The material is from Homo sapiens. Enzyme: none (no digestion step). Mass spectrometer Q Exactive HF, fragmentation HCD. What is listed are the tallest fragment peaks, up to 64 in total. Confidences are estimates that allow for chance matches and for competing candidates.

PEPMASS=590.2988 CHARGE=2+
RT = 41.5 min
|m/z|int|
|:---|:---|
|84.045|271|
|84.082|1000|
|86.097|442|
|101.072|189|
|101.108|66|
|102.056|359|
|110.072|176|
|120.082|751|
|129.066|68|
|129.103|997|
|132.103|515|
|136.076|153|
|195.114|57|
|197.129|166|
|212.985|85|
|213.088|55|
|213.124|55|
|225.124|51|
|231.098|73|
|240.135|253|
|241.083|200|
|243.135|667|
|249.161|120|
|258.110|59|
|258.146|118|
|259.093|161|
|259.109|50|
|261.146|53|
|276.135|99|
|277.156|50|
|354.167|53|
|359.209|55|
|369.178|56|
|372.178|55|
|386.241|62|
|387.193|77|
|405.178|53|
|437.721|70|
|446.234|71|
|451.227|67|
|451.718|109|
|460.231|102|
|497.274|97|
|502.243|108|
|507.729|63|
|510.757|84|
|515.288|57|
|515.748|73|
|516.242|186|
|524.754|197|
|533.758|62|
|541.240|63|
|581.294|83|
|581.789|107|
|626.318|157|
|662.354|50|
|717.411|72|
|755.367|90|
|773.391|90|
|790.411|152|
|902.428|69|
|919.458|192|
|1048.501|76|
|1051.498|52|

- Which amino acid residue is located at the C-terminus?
  L/I, that is, leucine or isoleucine.

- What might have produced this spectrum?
  KEKEFQEEL
Assignment confidence: 0.90
Could also be: n/a

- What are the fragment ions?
  132.103 is y1, 261.146 is y2, 1051.498 is y8, 258.146 is b2, 386.241 is b3, 515.288 is b4, 662.354 is b5, 790.411 is b6, 919.458 is b7, 460.231 is b7++, 1048.501 is b8, 524.754 is b8++, 243.135 is y2-H2O, 372.178 is y3-H2O, 240.135 is b2-H2O, 497.274 is b4-H2O, 773.391 is b6-NH3, 387.193 is b6-NH3++, 902.428 is b7-NH3, 451.227 is b7-H2O++, 451.718 is b7-NH3++, 515.748 is b8-H2O++, 516.242 is b8-NH3++, 101.108 is a1, 581.294 is precursor-H2O++, 581.789 is precursor-NH3++, 231.098 is int(EE-CO), 241.083 is int(EE-H2O), 258.110 is int(QE), 259.093 is int(EE), 276.135 is int(FQ), 405.178 is int(EFQ), 84.045 is imm(E-H2O), 84.082 is imm(K-NH3), 86.097 is imm(L/I), 101.072 is imm(Q), 102.056 is imm(E), 120.082 is imm(F)

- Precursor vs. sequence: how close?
  A theoretical m/z of 590.2982 puts the error at +1.0 ppm.